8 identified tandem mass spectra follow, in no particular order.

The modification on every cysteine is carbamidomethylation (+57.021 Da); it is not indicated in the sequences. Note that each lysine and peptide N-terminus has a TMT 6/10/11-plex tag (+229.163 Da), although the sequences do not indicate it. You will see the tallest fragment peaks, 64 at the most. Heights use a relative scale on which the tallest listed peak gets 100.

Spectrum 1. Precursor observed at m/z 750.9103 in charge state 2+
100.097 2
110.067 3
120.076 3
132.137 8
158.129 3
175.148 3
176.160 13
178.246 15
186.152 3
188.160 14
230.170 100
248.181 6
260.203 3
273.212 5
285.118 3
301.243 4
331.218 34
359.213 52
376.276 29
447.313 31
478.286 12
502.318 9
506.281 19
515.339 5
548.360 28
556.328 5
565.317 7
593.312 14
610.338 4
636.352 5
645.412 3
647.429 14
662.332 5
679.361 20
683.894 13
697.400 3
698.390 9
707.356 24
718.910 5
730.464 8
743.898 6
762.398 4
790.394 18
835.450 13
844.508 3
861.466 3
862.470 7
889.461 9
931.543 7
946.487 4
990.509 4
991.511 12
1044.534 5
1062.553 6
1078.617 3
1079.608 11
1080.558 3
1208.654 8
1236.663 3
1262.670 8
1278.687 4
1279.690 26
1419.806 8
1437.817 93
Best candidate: EFSNM(ox)VTAK [99%]
Backbone bonds with an ion: 8 of 8
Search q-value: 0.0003
Species: Homo sapiens
Assigned peaks:
y1+ 376.276
y2+ 447.313
y3+ 548.360
y4+ 647.429
b1+ 359.213
b2+ 506.281
b3+ 593.312
b4+ 707.356
y5-CH4SO+ 730.464
y6-CH4SO+ 844.508
y7-CH4SO+ 931.543
b5-CH4SO+ 790.394
b6-CH4SO+ 889.461
b7-CH4SO+ 990.509
a1+ 331.218
a2+ 478.286
a3+ 565.317
a4+ 679.361
p-CH4SO++ 718.910
tag ion 230.170

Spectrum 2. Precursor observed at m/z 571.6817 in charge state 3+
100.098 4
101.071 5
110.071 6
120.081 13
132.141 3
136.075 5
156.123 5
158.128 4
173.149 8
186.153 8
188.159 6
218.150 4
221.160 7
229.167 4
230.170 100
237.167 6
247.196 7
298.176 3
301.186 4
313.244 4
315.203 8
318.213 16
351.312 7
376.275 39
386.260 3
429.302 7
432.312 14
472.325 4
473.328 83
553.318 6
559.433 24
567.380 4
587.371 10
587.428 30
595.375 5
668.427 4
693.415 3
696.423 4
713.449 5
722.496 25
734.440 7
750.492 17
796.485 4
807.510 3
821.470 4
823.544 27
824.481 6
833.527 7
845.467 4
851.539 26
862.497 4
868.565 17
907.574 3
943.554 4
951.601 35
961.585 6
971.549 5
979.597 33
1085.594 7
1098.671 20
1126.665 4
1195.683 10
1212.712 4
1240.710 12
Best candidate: KYTQFNPK [99%]
Backbone bonds with an ion: 7 of 7
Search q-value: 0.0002
Species: Homo sapiens
Assigned peaks:
y1+ 376.275
y2+ 473.328
y2++ 237.167
y3+ 587.371
y4+ 734.440
y5+ 862.497
b1+ 587.428
b2+ 750.492
b3+ 851.539
b4+ 979.597
b5+ 1126.665
b6+ 1240.710
y5-NH3+ 845.467
b3-H2O+ 833.527
b4-H2O+ 961.585
a1+ 559.433
a2+ 722.496
a3+ 823.544
a4+ 951.601
a5+ 1098.671
a6+ 1212.712
immonium Q 101.071
immonium F 120.081
immonium Y 136.075
tag ion 230.170

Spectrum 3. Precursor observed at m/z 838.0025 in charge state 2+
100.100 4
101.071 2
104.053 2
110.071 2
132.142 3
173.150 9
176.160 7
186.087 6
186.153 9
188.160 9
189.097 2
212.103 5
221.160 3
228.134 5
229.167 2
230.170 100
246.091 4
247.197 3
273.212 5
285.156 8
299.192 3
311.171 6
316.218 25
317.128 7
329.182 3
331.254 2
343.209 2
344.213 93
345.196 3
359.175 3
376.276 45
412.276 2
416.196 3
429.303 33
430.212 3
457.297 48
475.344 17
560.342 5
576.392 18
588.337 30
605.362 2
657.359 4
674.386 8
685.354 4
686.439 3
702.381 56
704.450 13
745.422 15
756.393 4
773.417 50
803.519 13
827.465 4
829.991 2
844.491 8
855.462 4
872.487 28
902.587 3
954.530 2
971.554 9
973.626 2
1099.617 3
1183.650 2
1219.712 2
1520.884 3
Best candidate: NLMNAVVQTVK [99%]
Backbone bonds with an ion: 10 of 10
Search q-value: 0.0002
Assigned peaks:
y1+ 376.276
y2+ 475.344
y3+ 576.392
y4+ 704.450
y5+ 803.519
y6+ 902.587
y7+ 973.626
b1+ 344.213
b2+ 457.297
b3+ 588.337
b4+ 702.381
b5+ 773.417
b6+ 872.487
b7+ 971.554
b8+ 1099.617
y4-H2O+ 686.439
b4-NH3+ 685.354
b5-NH3+ 756.393
b6-NH3+ 855.462
b7-NH3+ 954.530
a1+ 316.218
a2+ 429.303
a3+ 560.342
a4+ 674.386
a5+ 745.422
a6+ 844.491
internal NA 186.087
internal VQ 228.134
internal MN 246.091
internal NAV 285.156
internal VQT-H2O 311.171
internal MNA 317.128
internal VQT 329.182
internal LMN 359.175
internal MNAV 416.196
internal LMNA 430.212
immonium Q 101.071
immonium M 104.053
tag ion 230.170

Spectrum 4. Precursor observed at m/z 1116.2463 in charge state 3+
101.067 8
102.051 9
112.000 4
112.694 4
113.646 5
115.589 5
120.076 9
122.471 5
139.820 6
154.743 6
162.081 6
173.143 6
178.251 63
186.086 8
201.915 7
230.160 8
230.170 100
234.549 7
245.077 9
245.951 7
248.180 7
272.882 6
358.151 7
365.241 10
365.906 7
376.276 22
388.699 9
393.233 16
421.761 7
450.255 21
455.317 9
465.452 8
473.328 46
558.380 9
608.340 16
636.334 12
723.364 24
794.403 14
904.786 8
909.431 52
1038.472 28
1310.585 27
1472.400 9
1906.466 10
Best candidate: YGWSADESGQIFICSQEESIKPK [90%]
Backbone bonds with an ion: 10 of 22
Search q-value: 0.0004
Species: Homo sapiens
Assigned peaks:
y1+ 376.276
y2+ 473.328
b1+ 393.233
b2+ 450.255
b3+ 636.334
b4+ 723.364
b5+ 794.403
b6+ 909.431
b7+ 1038.472
b10+ 1310.585
y2-H2O+ 455.317
a1+ 365.241
a3+ 608.340
internal GQ 186.086
internal DE 245.077
internal SIK 558.380
tag ion 230.170

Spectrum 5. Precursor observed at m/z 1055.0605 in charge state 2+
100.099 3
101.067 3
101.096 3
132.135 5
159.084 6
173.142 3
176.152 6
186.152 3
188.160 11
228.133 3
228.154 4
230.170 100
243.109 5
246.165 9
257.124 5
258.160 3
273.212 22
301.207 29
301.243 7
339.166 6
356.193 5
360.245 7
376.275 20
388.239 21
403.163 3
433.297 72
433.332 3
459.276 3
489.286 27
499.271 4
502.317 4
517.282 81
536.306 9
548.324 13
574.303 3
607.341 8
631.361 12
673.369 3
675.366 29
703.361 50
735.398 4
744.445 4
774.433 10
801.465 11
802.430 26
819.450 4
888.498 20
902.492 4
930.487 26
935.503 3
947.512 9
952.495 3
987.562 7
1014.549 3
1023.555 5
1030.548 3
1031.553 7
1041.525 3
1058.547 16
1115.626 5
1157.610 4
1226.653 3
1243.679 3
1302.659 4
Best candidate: ASEWVQQVSGLM(ox)DGK [99%]
Backbone bonds with an ion: 11 of 14
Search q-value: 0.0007
Species: Homo sapiens
Assigned peaks:
y1+ 376.275
y2+ 433.297
y3+ 548.324
y7+ 952.495
b1+ 301.207
b2+ 388.239
b3+ 517.282
b4+ 703.361
b5+ 802.430
b6+ 930.487
b7+ 1058.547
b8+ 1157.610
y4-CH4SO+ 631.361
y5-CH4SO+ 744.445
y6-CH4SO+ 801.465
y7-CH4SO+ 888.498
y8-CH4SO+ 987.562
y9-CH4SO+ 1115.626
y10-CH4SO+ 1243.679
b3-H2O+ 499.271
b7-NH3+ 1041.525
a1+ 273.212
a2+ 360.245
a3+ 489.286
a4+ 675.366
a5+ 774.433
a6+ 902.492
a7+ 1030.548
internal VQ 228.133
internal QQ 257.124
internal VQQ 356.193
internal SEW 403.163
tag ion 230.170

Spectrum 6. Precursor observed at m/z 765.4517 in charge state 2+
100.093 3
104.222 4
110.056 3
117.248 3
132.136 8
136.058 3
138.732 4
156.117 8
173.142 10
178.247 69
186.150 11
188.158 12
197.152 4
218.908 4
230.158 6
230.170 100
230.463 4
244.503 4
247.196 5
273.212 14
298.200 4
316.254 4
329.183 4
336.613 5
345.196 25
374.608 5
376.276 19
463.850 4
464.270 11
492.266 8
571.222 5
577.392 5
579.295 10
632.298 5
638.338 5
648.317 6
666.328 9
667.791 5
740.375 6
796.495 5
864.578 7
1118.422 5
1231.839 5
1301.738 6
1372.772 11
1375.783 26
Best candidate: DFSSMKK [90%]
Backbone bonds with an ion: 5 of 6
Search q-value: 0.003
Species: Homo sapiens
Assigned peaks:
y1+ 376.276
y3+ 864.578
b1+ 345.196
b2+ 492.266
b3+ 579.295
b4+ 666.328
b4-H2O+ 648.317
a2+ 464.270
a4+ 638.338
tag ion 230.170

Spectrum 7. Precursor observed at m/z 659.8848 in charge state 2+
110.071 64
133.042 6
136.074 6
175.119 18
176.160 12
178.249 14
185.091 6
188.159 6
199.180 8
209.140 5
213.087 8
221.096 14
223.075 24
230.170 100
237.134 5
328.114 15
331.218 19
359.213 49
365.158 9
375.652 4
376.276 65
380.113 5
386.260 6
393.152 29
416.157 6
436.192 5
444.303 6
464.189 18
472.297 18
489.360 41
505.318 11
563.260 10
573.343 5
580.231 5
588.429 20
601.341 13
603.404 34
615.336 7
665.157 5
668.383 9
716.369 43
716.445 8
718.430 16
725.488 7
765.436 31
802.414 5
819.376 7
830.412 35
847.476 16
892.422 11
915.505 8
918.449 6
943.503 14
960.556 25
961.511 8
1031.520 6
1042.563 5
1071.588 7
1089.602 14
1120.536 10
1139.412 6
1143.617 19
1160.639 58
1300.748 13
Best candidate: ELEDNLK [99%]
Backbone bonds with an ion: 6 of 6
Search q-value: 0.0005
Species: Homo sapiens
Assigned peaks:
y1+ 376.276
y2+ 489.360
y3+ 603.404
y4+ 718.430
y5+ 847.476
y6+ 960.556
b1+ 359.213
b2+ 472.297
b3+ 601.341
b4+ 716.369
b5+ 830.412
b6+ 943.503
a1+ 331.218
a2+ 444.303
a3+ 573.343
a5+ 802.414
a6+ 915.505
tag ion 230.170

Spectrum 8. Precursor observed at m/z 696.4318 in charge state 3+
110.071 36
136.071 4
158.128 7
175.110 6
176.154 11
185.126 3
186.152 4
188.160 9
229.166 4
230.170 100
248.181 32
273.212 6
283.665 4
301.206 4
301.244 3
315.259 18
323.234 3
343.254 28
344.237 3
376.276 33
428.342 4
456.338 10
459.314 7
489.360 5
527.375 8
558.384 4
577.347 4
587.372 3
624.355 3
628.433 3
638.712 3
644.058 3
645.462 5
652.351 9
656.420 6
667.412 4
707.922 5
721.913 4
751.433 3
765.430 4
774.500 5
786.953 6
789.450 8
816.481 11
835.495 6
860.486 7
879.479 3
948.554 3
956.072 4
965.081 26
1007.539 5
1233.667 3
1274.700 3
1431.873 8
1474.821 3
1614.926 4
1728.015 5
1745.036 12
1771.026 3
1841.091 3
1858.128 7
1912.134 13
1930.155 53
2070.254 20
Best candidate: LIAEGNKEELRK [99%]
Backbone bonds with an ion: 7 of 11
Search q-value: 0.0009
Species: Homo sapiens
Assigned peaks:
y1+ 376.276
y3+ 645.462
y3++ 323.234
y4+ 774.500
y8+ 1431.873
y10++ 816.481
y11+ 1745.036
b1+ 343.254
b2+ 456.338
b3+ 527.375
b4+ 656.420
b9++ 721.913
y3-NH3+ 628.433
y8-NH3++ 707.922
y10-NH3+ 1614.926
y11-NH3+ 1728.015
a1+ 315.259
a2+ 428.342
tag ion 230.170

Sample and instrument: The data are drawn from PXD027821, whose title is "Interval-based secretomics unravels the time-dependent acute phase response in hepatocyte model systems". Biological source: Homo sapiens. Peptides were generated by digestion with trypsin. These spectra were measured on Q Exactive.